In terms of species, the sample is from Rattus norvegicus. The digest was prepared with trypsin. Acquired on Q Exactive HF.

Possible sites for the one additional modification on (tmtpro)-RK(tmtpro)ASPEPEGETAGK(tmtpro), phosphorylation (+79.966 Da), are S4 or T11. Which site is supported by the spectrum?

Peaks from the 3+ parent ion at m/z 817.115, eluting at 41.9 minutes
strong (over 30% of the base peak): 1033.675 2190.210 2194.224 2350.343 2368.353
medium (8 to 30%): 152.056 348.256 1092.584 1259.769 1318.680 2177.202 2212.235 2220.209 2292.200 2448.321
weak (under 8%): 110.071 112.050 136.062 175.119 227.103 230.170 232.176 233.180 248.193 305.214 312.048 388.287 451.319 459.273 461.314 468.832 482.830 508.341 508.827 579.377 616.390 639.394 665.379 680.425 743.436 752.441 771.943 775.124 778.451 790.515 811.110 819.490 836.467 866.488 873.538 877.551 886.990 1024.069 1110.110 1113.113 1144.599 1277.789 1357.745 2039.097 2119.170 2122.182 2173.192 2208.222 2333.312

Localized to S4: (tmtpro)-RK(tmtpro)AS(ph)PEPEGETAGK(tmtpro). Compatible with y8 at 1092.584, y10 at 1318.680 and b6 at 1357.745: S4. Not compatible: T11.

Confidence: 0.99
Matched peaks: 305.21 (intact tag), 451.32 (y1), 461.31 (b1), 482.83 (b3++), 508.34 (y2), 579.38 (y3), 680.43 (y4), 743.44 (b8-H3PO4++), 771.94 (b9-H3PO4++), 811.11 (precursor-H2O+++), 836.47 (b10-H3PO4++), 866.49 (y6), 886.99 (b11-H3PO4++), 1033.68 (b4-H3PO4), 1092.58 (y8), 1259.77 (b6-H3PO4), 1318.68 (y10), 1357.75 (b6)